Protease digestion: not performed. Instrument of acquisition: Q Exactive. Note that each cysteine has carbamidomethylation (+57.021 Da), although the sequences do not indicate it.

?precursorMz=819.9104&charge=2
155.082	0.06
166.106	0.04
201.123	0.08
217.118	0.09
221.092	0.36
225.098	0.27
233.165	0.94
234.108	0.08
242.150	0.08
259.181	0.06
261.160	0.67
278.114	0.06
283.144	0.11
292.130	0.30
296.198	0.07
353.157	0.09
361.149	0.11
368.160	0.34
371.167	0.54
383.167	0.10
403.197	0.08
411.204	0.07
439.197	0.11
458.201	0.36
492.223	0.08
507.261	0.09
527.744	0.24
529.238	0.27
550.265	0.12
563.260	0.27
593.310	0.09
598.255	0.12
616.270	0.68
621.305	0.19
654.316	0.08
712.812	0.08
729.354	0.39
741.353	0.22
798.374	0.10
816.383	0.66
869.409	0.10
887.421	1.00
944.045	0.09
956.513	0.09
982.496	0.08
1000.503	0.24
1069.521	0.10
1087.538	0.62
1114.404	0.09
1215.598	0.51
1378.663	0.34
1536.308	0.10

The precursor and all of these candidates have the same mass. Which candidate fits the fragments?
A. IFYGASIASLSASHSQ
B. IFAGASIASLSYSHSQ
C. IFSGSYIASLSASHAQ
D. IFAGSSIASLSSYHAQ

Answer A: IFYGASIASLSASHSQ.

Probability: 99%
Labelled peaks: y2+ at 234.108, y3+ at 371.167, y4+ at 458.201, y5+ at 529.238, y6+ at 616.270, y7+ at 729.354, y8+ at 816.383, y9+ at 887.421, y10+ at 1000.503, y11+ at 1087.538, y13+ at 1215.598, y14+ at 1378.663, b2+ at 261.160, y3-H2O+ at 353.157, y6-H2O+ at 598.255, y8-H2O+ at 798.374, y9-H2O+ at 869.409, y10-H2O+ at 982.496, y11-H2O+ at 1069.521, b6-H2O+ at 621.305, a2+ at 233.165, internal SI at 201.123, internal YG at 221.092, internal SH at 225.098, internal YGA at 292.130, internal FYG at 368.160, internal SASH at 383.167, internal FYGA at 439.197